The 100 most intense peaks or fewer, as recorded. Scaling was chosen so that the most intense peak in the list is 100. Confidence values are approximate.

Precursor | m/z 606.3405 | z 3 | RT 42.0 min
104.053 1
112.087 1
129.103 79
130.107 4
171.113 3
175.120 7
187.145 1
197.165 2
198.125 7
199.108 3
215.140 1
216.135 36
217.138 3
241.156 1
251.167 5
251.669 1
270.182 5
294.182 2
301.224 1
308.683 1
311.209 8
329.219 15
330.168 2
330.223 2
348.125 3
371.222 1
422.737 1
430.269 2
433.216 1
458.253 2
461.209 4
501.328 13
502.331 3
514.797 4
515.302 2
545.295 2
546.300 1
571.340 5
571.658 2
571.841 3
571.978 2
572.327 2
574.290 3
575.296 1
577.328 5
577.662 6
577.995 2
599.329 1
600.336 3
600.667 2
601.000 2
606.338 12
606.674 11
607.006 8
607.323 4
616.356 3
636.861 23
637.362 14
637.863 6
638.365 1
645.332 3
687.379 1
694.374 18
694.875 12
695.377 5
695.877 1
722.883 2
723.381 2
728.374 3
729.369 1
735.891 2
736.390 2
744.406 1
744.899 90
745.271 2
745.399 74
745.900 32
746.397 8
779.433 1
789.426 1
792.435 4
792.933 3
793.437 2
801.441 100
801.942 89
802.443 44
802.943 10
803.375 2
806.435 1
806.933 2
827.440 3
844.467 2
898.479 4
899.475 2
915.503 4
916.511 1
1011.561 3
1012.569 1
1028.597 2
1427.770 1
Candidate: unidentified

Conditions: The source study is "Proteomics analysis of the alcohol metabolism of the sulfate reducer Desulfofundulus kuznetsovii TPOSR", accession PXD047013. Sample organism: Desulfofundulus sp. TPOSR. Experimental condition: strain: TPOSR (DSM 110707); genome: GCF_011393055.1; material: cells; treatment: lactate (20 mM) as electron donor; time: mid-exponential phase. Peptides were produced with trypsin as the protease. The measurements used Orbitrap Exploris 480 as the mass spectrometer and HCD for fragmentation.